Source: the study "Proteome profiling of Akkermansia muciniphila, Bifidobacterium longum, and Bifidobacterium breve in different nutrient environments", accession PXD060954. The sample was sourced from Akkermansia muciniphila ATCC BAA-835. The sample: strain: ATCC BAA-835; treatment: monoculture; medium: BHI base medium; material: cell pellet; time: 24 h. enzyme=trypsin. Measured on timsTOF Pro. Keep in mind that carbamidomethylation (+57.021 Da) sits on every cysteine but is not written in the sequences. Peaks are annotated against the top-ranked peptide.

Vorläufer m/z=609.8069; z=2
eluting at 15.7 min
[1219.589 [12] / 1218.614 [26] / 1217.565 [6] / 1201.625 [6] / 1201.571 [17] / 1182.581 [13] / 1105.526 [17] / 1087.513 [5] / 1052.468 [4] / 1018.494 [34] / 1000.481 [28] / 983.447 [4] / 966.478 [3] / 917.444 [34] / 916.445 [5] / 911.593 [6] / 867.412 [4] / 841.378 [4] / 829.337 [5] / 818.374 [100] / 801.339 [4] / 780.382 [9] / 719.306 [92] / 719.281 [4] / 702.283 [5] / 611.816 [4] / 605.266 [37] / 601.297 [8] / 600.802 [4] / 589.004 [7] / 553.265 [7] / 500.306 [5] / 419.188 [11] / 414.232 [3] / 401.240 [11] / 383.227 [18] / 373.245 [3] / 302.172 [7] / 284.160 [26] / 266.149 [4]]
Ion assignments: b3-H2O (284.160), b3 (302.172), a4 (373.245), b4-H2O (383.227), b4 (401.240), int TVVN (414.232), y3 (419.188), b5 (500.306), y9^2 (553.265), precursor-H2O^2 (600.802), precursor-NH3^2 (601.297), y4 (605.266), y5-NH3 (702.283), y5 (719.306), y6-NH3 (801.339), y6 (818.374), y7 (917.444), y8-H2O (1000.481), y8 (1018.494), y9-H2O (1087.513), y9 (1105.526), precursor (1218.614)
First choice: LSTVVNWEDR 99%
Modifications: none
Error: -3.9 ppm
Intensity explained: 81%
Backbone bonds with an ion: 7 of 9
Protein match: Beta-ketoacyl-[acyl-carrier-protein] synthase III (fabH, B2UPJ0)
Location: 153-162
Order taken from the database: E8-R10